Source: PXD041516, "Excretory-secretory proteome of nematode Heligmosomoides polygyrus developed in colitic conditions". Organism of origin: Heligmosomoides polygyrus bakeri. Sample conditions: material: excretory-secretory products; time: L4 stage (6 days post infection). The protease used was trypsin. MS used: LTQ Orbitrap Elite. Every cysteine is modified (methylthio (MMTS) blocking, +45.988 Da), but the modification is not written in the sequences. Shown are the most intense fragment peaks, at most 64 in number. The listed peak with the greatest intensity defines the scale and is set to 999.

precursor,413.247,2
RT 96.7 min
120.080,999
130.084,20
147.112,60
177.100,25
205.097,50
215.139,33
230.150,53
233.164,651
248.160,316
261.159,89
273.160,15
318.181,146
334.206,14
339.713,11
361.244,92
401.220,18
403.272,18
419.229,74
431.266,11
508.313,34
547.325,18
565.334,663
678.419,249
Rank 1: FLGFITK
P(correct): 80%
Competing matches: FLGFLTK (15%)
The I/L forms fit the peaks equally well.
Neutral mass: 824.479 Da
Assigned peaks under the best match: 120.080 (imm. F), 565.334 (y5), 233.164 (a2), 248.160 (y2), 678.419 (y6), 318.181 (b3), 361.244 (y3), 261.159 (b2), 419.229 (GFIT internal), 147.112 (y1), 230.150 (y2-H2O), 205.097 (GF internal), 508.313 (y4), 215.139 (IT internal), 130.084 (y1-NH3), 547.325 (y5-H2O), 339.713 (y6 2+), 431.266 (LGFI internal)